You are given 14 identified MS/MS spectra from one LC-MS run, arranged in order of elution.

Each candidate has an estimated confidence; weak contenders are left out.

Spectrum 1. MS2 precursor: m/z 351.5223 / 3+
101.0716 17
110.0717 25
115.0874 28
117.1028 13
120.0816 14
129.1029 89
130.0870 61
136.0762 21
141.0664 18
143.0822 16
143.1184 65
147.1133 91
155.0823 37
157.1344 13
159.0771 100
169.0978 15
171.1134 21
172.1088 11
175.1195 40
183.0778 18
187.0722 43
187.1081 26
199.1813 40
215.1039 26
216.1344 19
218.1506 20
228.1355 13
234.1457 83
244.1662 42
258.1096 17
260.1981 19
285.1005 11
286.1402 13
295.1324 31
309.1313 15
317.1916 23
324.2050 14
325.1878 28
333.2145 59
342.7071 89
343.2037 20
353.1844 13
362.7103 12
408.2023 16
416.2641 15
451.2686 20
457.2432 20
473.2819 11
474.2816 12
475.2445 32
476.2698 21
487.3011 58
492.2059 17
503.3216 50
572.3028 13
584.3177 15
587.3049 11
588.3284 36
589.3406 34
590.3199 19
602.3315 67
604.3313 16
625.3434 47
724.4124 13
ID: DAAAVGNHVAK
Reliability: near certain, 99%
Next best: -
Chemical formula: C44H73N15O15
Bond coverage: 6 of 10
Protein: NEDD8-activating enzyme E1 regulatory subunit (NAE1, Q13564)
Organism: Homo sapiens
Explained peaks: 147.11 y1 +K | 218.15 y2 +A | 625.34 y6 | 724.41 y7 +V | 362.71 y7^2+ | 187.07 b2 +DA | 258.11 b3 +A | 129.10 y1-H2O | 130.09 y1-NH3 | 159.08 a2 | 228.14 internal-AVG | 309.13 internal-GNH | 408.20 internal-VGNH | 110.07 immonium H

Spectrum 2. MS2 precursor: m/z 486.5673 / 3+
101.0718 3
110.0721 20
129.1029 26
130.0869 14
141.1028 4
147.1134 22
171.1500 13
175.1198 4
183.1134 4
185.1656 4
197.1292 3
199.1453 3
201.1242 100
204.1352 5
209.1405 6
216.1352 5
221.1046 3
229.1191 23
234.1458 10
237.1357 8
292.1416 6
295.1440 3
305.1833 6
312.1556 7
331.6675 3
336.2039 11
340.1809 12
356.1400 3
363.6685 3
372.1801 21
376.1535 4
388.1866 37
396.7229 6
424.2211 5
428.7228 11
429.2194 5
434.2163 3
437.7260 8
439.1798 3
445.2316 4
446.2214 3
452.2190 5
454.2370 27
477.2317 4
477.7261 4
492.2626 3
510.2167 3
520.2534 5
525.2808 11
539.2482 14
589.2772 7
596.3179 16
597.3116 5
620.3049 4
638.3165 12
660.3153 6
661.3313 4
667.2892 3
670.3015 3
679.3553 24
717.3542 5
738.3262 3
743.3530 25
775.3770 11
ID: HM(+15.99)GSIQAPTGDTAR
Reliability: very likely, 90%
Next best: -
Chemical formula: C58H96N20O22S
Bond coverage: 4 of 13
Protein: HEAT repeat-containing protein 6 (HEATR6, Q6AI08)
Organism: Homo sapiens
Explained peaks: 175.12 y1 +R | 620.30 y6 | 717.35 y7 +P | 670.30 b6 | 221.10 b2-CH4SO | 101.07 immonium Q | 110.07 immonium H

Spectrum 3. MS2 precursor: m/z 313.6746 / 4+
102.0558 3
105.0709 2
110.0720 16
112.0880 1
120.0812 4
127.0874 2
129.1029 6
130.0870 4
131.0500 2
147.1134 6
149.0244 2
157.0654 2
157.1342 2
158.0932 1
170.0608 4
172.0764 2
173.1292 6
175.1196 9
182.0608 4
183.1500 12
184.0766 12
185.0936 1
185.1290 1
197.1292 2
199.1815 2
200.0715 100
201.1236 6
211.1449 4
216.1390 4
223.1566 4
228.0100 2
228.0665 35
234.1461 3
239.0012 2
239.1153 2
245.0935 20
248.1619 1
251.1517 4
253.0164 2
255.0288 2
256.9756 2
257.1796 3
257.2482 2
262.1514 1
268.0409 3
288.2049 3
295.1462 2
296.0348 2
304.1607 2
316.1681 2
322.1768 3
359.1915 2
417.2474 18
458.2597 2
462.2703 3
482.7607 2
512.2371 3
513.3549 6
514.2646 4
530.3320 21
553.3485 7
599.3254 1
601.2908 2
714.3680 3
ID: SSLHLLSHETK
Reliability: very likely, 90%
Next best: -
Chemical formula: C54H90N16O18
Bond coverage: 6 of 10
Protein: Centrosomal protein 43 (CEP43, O95684)
Organism: Homo sapiens
Explained peaks: 147.11 y1 +K | 248.16 y2 +T | 514.26 y4 +HE | 601.29 y5 +S | 714.37 y6 +L | 482.76 y8^2+ +HL | 322.18 y8^3+ | 129.10 y1-H2O | 130.09 y1-NH3 | 359.19 y3-H2O | 102.06 immonium E | 110.07 immonium H

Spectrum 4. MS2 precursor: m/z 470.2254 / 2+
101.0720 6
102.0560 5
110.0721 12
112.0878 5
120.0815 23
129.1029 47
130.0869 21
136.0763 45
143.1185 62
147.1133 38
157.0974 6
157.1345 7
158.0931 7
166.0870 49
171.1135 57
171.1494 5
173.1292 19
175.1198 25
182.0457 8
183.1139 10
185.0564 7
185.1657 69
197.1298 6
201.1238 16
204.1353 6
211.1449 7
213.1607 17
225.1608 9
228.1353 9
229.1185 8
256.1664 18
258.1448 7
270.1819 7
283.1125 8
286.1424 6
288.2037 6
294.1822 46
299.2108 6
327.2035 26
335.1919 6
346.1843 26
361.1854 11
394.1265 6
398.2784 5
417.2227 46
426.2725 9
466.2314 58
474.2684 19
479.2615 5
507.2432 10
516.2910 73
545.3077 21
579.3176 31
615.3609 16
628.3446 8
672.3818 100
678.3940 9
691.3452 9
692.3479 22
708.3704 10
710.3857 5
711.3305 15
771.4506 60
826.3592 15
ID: LDGFGDSTK
Reliability: very likely, 90%
Next best: -
Chemical formula: C40H62N10O16
Bond coverage: 6 of 8
Protein: Protein zwilch homolog (ZWILCH, Q9H900)
Organism: Homo sapiens
Explained peaks: 147.11 y1 +K | 335.19 y3 +ST | 507.24 y5 +GD | 711.33 y7 +GF | 826.36 y8 +D | 229.12 b2 +LD | 286.14 b3 +G | 129.10 y1-H2O | 130.09 y1-NH3 | 201.12 a2 | 258.14 a3 | 120.08 immonium F
Probably co-isolated: DDYALGER/2 at m/z 469.72, with 175.12 y1 | 361.19 y3 | 394.13 b3 | 474.27 y4 | 545.31 y5 | 708.37 y6

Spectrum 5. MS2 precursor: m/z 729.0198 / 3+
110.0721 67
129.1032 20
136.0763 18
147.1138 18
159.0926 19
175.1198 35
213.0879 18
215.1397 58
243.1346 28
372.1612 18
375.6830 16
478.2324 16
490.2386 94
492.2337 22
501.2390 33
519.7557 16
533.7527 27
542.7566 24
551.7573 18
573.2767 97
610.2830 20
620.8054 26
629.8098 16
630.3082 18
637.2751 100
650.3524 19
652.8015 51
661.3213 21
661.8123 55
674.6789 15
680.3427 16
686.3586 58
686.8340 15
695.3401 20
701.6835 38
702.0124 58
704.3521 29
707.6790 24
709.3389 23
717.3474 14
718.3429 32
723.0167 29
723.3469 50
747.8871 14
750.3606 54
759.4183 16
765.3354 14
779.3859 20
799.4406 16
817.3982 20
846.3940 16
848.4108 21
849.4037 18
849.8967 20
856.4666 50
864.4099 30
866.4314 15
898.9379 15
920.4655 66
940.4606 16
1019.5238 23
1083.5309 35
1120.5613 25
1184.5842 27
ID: ELM(+15.99)THHVHTYGLIM(+15.99)GGSNR
Reliability: near certain, 99%
Next best: -
Chemical formula: C92H145N29O29S2
Bond coverage: 11 of 18
Protein: ATP-dependent RNA helicase DDX18 (DDX18, Q9NVP1)
Organism: Homo sapiens
Explained peaks: 175.12 y1 +R | 490.24 y5 | 637.28 y6 +M(+15.99) | 750.36 y7 +I | 375.68 y7^2+ | 920.47 y9 +GL | 1083.53 y10 +Y | 1184.58 y11 +T | 661.32 y12^2+ +H | 779.39 y14^2+ +HV | 243.13 b2 +EL | 765.34 b6 | 864.41 b7 +V | 501.24 b8^2+ +H | 551.76 b9^2+ +T | 718.34 b12^2+ +YGL | 848.41 b14^2+ +IM(+15.99) | 573.28 y6-CH4SO | 686.36 y7-CH4SO | 799.44 y8-CH4SO | 856.47 y9-CH4SO | 533.75 y10-NH3^2+ | 372.16 b3-H2O | 846.39 b7-H2O | 492.23 b8-H2O^2+ | 542.76 b9-H2O^2+ | 652.80 b11-H2O^2+ | 709.34 b12-H2O^2+ | 215.14 a2 | 723.02 parent-H2O^3+ | 723.35 parent-NH3^3+ | 110.07 immonium H | 136.08 immonium Y

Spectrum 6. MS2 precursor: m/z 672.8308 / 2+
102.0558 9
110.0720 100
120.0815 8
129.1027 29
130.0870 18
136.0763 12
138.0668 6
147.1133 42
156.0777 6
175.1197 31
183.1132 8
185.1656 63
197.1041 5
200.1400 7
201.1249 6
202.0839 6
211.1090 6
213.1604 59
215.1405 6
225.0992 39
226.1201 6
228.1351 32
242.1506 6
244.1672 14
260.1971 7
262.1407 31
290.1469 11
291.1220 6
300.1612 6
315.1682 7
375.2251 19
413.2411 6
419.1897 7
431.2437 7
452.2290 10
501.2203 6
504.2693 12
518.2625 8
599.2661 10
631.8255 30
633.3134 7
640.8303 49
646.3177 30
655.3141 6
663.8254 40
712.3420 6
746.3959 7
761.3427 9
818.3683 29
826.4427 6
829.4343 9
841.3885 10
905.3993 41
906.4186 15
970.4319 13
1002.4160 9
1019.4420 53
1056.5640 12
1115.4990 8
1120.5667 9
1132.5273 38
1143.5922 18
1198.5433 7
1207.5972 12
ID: HSNLM(+15.99)LEELDK
Reliability: near certain, 99%
Next best: -
Chemical formula: C56H93N15O21S
Bond coverage: 9 of 10
Protein: Band 4.1-like protein 2 (EPB41L2, O43491)
Organism: Homo sapiens
Explained peaks: 147.11 y1 +K | 262.14 y2 +D | 375.23 y3 +L | 504.27 y4 +E | 633.31 y5 +E | 746.40 y6 +L | 1120.57 y9 +NLM(+15.99) | 1207.60 y10 +S | 225.10 b2 +HS | 452.23 b4 +NL | 599.27 b5 +M(+15.99) | 712.34 b6 +L | 841.39 b7 +E | 970.43 b8 +E | 1198.54 b10 +LD | 129.10 y1-H2O | 130.09 y1-NH3 | 829.43 y7-CH4SO | 1056.56 y9-CH4SO | 1143.59 y10-CH4SO | 197.10 a2 | 640.83 parent-CH4SO^2+ | 663.83 parent-H2O^2+ | 315.17 internal-SNL | 102.06 immonium E | 110.07 immonium H

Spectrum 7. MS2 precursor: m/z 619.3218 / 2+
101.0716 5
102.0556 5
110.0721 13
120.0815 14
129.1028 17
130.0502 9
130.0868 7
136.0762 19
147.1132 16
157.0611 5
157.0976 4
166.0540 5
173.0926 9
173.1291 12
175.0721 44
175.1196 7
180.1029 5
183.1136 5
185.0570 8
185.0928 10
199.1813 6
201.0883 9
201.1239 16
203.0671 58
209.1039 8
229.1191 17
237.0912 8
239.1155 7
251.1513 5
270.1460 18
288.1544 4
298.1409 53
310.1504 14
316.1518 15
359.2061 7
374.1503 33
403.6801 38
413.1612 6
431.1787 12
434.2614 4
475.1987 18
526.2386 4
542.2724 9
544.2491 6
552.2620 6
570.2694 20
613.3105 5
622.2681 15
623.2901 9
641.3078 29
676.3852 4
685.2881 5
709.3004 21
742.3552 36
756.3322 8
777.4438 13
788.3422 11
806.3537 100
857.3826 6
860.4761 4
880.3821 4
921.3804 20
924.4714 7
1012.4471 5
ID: EALM(+15.99)TELSTVK
Reliability: very likely, 90%
Next best: -
Chemical formula: C52H92N12O20S
Bond coverage: 6 of 10
Protein: Early endosome antigen 1 (EEA1, Q15075)
Organism: Homo sapiens
Explained peaks: 147.11 y1 +K | 434.26 y4 +STV | 676.39 y6 +EL | 777.44 y7 +T | 924.47 y8 +M(+15.99) | 201.09 b2 +EA | 129.10 y1-H2O | 130.09 y1-NH3 | 860.48 y8-CH4SO | 544.25 b5-H2O | 102.06 a1 | 173.09 a2

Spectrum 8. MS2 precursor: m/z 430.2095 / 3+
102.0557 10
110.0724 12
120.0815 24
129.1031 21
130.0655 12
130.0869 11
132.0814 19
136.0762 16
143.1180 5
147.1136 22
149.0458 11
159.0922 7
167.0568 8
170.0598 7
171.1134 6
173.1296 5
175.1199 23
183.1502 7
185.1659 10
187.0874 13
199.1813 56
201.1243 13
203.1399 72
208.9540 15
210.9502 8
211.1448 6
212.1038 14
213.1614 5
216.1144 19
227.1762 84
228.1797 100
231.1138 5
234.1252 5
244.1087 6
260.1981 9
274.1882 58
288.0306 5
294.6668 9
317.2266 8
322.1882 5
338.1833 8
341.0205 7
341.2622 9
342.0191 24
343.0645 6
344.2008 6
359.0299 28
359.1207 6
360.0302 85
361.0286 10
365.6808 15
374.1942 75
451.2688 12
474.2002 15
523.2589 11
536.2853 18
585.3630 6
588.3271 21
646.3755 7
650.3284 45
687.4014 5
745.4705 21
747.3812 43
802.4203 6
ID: GWGGEDVHLYR
Reliability: very likely, 90%
Next best: -
Chemical formula: C58H81N17O17
Bond coverage: 7 of 10
Explained peaks: 175.12 y1 +R | 338.18 y2 +Y | 451.27 y3 +L | 588.33 y4 +H | 294.67 y4^2+ | 687.40 y5 +V | 344.20 y5^2+ | 802.42 y6 +D | 523.26 y9^2+ +GGE | 244.11 b2 +GW | 216.11 a2 | 102.06 immonium E | 110.07 immonium H | 136.08 immonium Y | 159.09 immonium W

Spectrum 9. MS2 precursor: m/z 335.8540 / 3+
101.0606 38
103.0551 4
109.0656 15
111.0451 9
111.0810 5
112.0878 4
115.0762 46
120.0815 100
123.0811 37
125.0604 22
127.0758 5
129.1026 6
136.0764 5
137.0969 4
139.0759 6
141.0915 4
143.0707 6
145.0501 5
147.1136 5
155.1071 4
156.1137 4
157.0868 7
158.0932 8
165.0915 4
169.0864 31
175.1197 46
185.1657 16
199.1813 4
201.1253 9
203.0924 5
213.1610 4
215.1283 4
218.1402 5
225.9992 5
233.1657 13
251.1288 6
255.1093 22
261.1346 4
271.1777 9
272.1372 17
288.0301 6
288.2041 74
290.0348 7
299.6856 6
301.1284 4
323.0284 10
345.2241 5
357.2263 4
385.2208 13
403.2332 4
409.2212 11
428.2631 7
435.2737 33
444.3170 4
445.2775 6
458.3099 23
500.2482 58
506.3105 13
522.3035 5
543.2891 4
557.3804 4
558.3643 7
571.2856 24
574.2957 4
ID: DRIDAFLR
Reliability: near certain, 99%
Next best: -
Chemical formula: C44H72N14O13
Bond coverage: 6 of 7
Protein: Nucleolar protein 6 (NOL6, Q9H6R4)
Organism: Homo sapiens
Explained peaks: 175.12 y1 +R | 288.20 y2 +L | 435.27 y3 +F | 218.14 y3^2+ | 506.31 y4 +A | 272.14 b2 +DR | 385.22 b3 +I | 500.25 b4 +D | 571.29 b5 +A | 158.09 y1-NH3 | 271.18 y2-NH3 | 255.11 b2-NH3 | 357.23 a3 | 543.29 a5 | 112.09 immonium R-NH3 | 120.08 immonium F

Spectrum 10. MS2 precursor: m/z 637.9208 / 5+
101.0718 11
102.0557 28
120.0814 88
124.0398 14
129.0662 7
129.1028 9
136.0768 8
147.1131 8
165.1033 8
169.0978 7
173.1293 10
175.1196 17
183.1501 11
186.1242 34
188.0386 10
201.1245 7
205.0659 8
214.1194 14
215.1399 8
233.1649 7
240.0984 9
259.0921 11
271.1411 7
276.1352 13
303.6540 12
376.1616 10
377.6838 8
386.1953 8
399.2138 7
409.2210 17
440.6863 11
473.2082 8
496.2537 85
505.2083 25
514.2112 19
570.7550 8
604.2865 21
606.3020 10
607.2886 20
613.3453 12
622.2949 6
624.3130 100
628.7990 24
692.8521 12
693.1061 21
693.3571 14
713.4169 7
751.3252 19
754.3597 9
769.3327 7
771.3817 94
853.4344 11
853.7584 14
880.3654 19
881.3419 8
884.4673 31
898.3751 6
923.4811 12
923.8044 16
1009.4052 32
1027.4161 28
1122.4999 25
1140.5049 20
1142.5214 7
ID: NVGM(+15.99)PIAM(+15.99)LLHTDGAHERPGGDATVTISHR
Reliability: very likely, 90%
Next best: -
Chemical formula: C133H217N43O44S2
Bond coverage: 8 of 29
Protein: Bifunctional methylenetetrahydrofolate dehydrogenase/cyclohydrolase, mitochondrial (MTHFD2, P13995)
Organism: Homo sapiens
Explained peaks: 175.12 y1 +R | 399.21 y3 +SH | 613.35 y5 +TI | 853.43 y24^3+ | 923.48 y26^3+ +PI | 214.12 b2 +NV | 271.14 b3 +G | 607.29 b17^3+ | 186.12 a2 | 102.06 immonium E

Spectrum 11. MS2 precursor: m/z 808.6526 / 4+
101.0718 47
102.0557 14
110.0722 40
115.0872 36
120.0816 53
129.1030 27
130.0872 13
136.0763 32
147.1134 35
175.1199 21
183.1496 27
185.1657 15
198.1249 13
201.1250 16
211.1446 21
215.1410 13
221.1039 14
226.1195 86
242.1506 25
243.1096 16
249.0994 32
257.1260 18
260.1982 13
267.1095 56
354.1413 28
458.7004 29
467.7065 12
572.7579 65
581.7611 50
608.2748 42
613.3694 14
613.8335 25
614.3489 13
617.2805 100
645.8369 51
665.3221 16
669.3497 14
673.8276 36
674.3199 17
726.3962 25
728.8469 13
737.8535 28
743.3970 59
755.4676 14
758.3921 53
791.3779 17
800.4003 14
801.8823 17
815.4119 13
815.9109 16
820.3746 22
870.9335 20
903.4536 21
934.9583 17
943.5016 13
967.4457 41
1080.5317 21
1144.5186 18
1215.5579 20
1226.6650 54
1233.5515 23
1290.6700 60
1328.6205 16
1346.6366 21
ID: EHSSLGHADLDALQQNPQPLIFHM(+15.99)EM(+15.99)LK
Reliability: near certain, 99%
Next best: -
Chemical formula: C140H219N39O45S2
Bond coverage: 15 of 27
Protein: AH receptor-interacting protein (AIP, O00170)
Organism: Homo sapiens
Explained peaks: 147.11 y1 +K | 260.20 y2 +L | 820.37 y6 | 967.45 y7 +F | 1080.53 y8 +I | 1290.67 y10 +PL | 645.84 y10^2+ | 758.39 y12^2+ +PQ | 815.41 y13^2+ +N | 267.11 b2 +EH | 354.14 b3 +S | 467.71 b9^2+ | 581.76 b11^2+ +LD | 1233.55 b12 +A | 617.28 b12^2+ | 1346.64 b13 +L | 673.83 b13^2+ | 737.85 b14^2+ +Q | 801.88 b15^2+ +Q | 129.10 y1-H2O | 130.09 y1-NH3 | 1226.67 y10-CH4SO | 613.83 y10-CH4SO^2+ | 726.40 y12-CH4SO^2+ | 870.93 y14-NH3^2+ | 934.96 y15-NH3^2+ | 249.10 b2-H2O | 458.70 b9-H2O^2+ | 1144.52 b11-H2O | 572.76 b11-H2O^2+ | 1215.56 b12-H2O | 608.27 b12-H2O^2+ | 1328.62 b13-H2O | 728.85 b14-H2O^2+ | 102.06 a1 | 183.15 internal-PL-CO | 198.12 internal-PQ-CO | 201.13 internal-SL | 211.14 internal-PL | 226.12 internal-PQ | 242.15 internal-LQ | 243.11 internal-QN | 257.13 internal-QQ | 101.07 immonium Q | 110.07 immonium H | 120.08 immonium F | 815.91 y13^2+ isotope

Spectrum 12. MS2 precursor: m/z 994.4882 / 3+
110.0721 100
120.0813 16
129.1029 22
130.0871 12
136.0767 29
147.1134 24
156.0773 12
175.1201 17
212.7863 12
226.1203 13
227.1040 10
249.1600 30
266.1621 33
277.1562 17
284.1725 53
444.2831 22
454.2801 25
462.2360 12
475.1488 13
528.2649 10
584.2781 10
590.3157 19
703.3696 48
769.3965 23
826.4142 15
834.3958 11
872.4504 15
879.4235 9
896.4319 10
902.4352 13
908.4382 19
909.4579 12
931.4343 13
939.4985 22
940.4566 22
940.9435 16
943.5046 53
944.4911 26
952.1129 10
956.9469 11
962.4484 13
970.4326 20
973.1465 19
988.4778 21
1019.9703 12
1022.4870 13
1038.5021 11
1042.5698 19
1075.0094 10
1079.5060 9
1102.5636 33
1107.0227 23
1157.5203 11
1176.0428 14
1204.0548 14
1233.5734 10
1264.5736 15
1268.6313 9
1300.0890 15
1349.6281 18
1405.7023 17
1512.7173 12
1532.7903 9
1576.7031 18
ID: YIANLGHGLYPDM(+15.99)DPEHVGAFVDAVHK
Reliability: near certain, 99%
Next best: -
Chemical formula: C135H197N35O40S
Bond coverage: 17 of 26
Protein: Uroporphyrinogen decarboxylase (UROD, P06132)
Organism: Homo sapiens
Explained peaks: 147.11 y1 +K | 284.17 y2 +H | 454.28 y4 +AV | 943.50 y9 | 1042.57 y10 +V | 590.32 y11^2+ +H | 1405.70 y13 +PE | 703.37 y13^2+ | 834.40 y15^2+ +M(+15.99)D | 1107.02 y20^2+ | 1204.05 y22^2+ +GH | 277.16 b2 +YI | 462.24 b4 +AN | 769.40 b7 +LGH | 826.41 b8 +G | 939.50 b9 +L | 1102.56 b10 +Y | 1576.70 b14 | 970.43 b17^2+ +PEH | 1019.97 b18^2+ +V | 1157.52 b21^2+ +GAF | 1264.57 b23^2+ +VD | 1300.09 b24^2+ +A | 1349.63 b25^2+ +V | 129.10 y1-H2O | 130.09 y1-NH3 | 266.16 y2-H2O | 931.43 y17-H2O^2+ | 1512.72 b14-CH4SO | 1075.01 b20-H2O^2+ | 249.16 a2 | 973.15 parent-CH4SO^3+ | 988.48 parent-H2O^3+ | 227.10 internal-PE | 475.15 internal-PDM(+15.99)D | 110.07 immonium H | 120.08 immonium F | 136.08 immonium Y

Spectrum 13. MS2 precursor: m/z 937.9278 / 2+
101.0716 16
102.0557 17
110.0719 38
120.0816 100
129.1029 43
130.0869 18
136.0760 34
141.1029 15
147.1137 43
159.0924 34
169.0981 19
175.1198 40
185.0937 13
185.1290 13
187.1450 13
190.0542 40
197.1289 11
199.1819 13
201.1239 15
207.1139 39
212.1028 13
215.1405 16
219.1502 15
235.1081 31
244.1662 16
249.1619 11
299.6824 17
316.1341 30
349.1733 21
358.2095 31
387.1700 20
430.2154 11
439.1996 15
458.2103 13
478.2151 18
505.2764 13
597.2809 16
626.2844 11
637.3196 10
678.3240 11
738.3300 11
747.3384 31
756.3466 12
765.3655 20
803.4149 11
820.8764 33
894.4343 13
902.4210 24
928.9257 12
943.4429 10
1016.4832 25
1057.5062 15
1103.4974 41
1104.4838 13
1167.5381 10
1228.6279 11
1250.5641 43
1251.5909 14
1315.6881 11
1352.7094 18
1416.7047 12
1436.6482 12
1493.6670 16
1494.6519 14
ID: SFFGWFSNHSSIESDK
Reliability: near certain, 99%
Next best: -
Chemical formula: C86H115N21O27
Bond coverage: 11 of 15
Protein: Testis-specific Y-encoded-like protein 5 (TSPYL5, Q86VY4)
Organism: Homo sapiens
Explained peaks: 147.11 y1 +K | 349.17 y3 +SD | 478.22 y4 +E | 678.32 y6 +SI | 765.37 y7 +S | 902.42 y8 +H | 1103.50 y10 +SN | 1250.56 y11 +F | 1436.65 y12 +W | 1493.67 y13 +G | 747.34 y13^2+ | 820.88 y14^2+ +F | 235.11 b2 +SF | 439.20 b4 +FG | 129.10 y1-H2O | 130.09 y1-NH3 | 738.33 y13-H2O^2+ | 207.11 a2 | 928.93 parent-H2O^2+ | 201.12 internal-SI | 102.06 immonium E | 110.07 immonium H | 120.08 immonium F | 159.09 immonium W

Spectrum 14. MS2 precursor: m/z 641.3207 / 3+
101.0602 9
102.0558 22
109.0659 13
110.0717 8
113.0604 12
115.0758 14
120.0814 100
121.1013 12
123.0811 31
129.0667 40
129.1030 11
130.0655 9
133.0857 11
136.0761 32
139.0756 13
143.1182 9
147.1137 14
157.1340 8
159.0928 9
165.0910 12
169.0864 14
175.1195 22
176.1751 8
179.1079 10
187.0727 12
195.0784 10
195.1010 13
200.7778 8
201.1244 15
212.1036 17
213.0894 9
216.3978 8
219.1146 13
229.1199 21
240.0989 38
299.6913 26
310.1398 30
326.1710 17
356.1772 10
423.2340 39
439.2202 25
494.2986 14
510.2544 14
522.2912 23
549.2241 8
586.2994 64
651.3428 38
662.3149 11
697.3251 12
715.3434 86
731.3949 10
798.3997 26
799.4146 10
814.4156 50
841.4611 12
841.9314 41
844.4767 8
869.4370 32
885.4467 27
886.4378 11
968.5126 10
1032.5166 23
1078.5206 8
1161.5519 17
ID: (-17.03)-QQPPDLVEFAVEYFTR
Reliability: near certain, 99%
Next best: -
Chemical formula: C90H128N20O27
Bond coverage: 11 of 15
Protein: cAMP-dependent protein kinase type II-alpha regulatory subunit (PRKAR2A, P13861)
Organism: Homo sapiens
Explained peaks: 175.12 y1 +R | 423.23 y3 +FT | 586.30 y4 +Y | 715.34 y5 +E | 814.42 y6 +V | 885.45 y7 +A | 1032.52 y8 +F | 1161.55 y9 +E | 841.93 y14^2+ | 240.10 b2 +(-17.03)-QQ | 549.22 b5 +PPD | 662.31 b6 +L | 697.33 y5-H2O | 212.10 a2 | 201.12 internal-DL-CO | 213.09 internal-PD | 219.11 internal-FA | 229.12 internal-DL | 310.14 internal-PPD | 326.17 internal-PDL | 522.29 internal-PPDLV | 102.06 immonium E | 120.08 immonium F | 136.08 immonium Y

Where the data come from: The sample comes from Homo sapiens. The sample: strain: U-2 OS; material: cells. Proteins were proteolysed with trypsin. The spectra come from Q Exactive HF, and fragmentation was by HCD.